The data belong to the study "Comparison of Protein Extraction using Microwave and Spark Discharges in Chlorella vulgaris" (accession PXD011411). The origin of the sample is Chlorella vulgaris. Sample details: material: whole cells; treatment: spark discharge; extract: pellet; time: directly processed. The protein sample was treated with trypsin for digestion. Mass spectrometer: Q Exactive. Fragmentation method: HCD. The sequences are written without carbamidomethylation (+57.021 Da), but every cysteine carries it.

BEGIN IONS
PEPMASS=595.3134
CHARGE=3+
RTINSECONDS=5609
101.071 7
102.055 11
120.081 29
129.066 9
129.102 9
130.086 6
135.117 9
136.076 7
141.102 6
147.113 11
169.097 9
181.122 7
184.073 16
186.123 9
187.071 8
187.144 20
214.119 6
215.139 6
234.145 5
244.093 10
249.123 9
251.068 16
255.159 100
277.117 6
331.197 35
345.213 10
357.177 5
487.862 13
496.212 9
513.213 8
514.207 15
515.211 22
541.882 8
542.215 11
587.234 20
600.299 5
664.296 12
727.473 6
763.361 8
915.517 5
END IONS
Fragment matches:
ion	m/z
y1	147.11
y3	345.21
y6	664.30
y7	763.36
b2	214.12
y1-18	129.10
y1-17	130.09
y6-64	600.30
a2	186.12
imm(E)	102.06
Call: NVNEIVAPALVGM[Oxidation]DPTK [good]
Modifications: oxidation on M13; Protein's organism: Chlorella vulgaris; Precursor neutral mass: 1782.918 Da; Order taken from the database: N1-V2, N3-L10, G12-D14, P15-T16